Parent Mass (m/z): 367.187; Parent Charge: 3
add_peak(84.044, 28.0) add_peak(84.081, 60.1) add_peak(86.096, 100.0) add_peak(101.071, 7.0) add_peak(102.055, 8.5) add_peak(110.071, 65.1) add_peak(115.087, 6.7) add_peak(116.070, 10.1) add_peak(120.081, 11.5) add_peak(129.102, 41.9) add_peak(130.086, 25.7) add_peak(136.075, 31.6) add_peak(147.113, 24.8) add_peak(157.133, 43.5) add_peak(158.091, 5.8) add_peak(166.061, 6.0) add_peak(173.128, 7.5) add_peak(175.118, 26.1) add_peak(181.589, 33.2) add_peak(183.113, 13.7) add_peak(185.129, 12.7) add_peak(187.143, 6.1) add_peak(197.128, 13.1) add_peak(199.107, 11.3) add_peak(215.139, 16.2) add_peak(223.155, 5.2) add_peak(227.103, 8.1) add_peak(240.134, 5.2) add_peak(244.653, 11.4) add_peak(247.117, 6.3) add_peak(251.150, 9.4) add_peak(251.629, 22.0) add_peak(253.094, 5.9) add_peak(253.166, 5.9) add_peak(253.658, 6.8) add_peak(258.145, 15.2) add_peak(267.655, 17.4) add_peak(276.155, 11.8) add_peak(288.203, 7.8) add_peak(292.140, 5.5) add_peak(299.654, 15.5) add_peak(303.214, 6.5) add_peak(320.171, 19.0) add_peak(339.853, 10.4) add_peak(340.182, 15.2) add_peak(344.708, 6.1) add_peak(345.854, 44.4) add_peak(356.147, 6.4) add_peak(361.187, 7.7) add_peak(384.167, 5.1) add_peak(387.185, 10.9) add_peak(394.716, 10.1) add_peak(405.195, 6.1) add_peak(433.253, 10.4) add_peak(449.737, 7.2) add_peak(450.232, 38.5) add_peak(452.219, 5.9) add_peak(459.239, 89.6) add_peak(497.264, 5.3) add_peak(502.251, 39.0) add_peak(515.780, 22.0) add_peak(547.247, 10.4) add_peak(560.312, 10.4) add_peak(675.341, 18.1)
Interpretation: M[Oxidation]VHLTPEEK (secure)
Formula: C47H78N12O16S
Theoretical neutral mass: 1098.5379 Da
Matched intensity: 49%
Bonds covered: 5 of 8
Observed mass: 1098.539 Da
Matched peaks:
m/z 86.096: immonium L/I
m/z 110.071: immonium H
m/z 84.081: immonium K-NH3
m/z 345.854: parent-CH4SO 3+
m/z 129.102: y1-H2O
m/z 502.251: y4
m/z 84.044: immonium E-H2O
m/z 130.086: y1-NH3
m/z 147.113: y1
m/z 251.629: y4 2+
m/z 320.171: b3-CH4SO
m/z 299.654: b5 2+
m/z 258.145: y2-H2O
m/z 183.113: b2-CH4SO
m/z 276.155: y2
m/z 387.185: y3-H2O
m/z 433.253: b4-CH4SO
m/z 102.055: immonium E
m/z 361.187: parent-H2O 3+
m/z 356.147: internal PEE
m/z 405.195: y3
m/z 384.167: b3

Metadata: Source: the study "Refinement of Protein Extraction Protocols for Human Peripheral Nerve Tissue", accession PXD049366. Sample: Homo sapiens. Sample details: material: sural nerve tissue, fresh frozen; extract: RIPA buffer, Bullet Blender. Proteolysis was carried out with trypsin. Acquisition details: instrument Orbitrap Eclipse, fragmentation HCD.